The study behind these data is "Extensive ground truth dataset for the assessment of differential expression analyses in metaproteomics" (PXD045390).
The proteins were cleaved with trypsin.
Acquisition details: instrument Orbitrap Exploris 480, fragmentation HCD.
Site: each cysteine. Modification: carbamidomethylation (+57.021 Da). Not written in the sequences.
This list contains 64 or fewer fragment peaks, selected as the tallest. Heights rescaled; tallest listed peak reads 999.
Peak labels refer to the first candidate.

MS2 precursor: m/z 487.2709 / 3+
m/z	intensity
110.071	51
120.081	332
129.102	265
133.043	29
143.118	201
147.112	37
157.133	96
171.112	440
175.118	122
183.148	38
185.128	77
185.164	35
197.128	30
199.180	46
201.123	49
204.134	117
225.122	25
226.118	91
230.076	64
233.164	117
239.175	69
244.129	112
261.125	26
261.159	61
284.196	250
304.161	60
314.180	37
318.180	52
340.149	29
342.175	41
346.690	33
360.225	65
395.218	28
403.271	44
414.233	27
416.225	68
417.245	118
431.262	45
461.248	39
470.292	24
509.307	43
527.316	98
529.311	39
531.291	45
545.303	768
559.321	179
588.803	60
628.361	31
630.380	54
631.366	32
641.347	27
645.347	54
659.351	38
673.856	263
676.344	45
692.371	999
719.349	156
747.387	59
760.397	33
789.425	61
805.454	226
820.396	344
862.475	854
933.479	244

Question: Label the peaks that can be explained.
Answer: immonium C(cam) 133.043 | a2 143.118 | b2 171.112 | y1 175.118 | b3 284.196 | y2 304.161 | internal-GLDK 414.233 | y3 417.245 | internal-LDKL 470.292 | b5-H2O 509.307 | b5 527.316 | y9++ 531.291 | y5 559.321 | y10++ 588.803 | y11++ 645.347 | y12++ 673.856 | y6 719.349 | y7 820.396 | y8 933.479

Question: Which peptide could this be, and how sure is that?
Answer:
#1 LGLDKLTCAAIER: 99%

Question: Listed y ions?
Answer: y1, y2, y3, y5, y6, y7, y8, y9, y10, y11 and y12.

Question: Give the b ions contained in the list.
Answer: b2, b3 and b5.

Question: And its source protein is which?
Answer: Tellurite resistance protein TerB (RL0566, Q1MLU4, Rhizobium johnstonii), residues 116 to 128 (not unique: other genes encoding it, 4).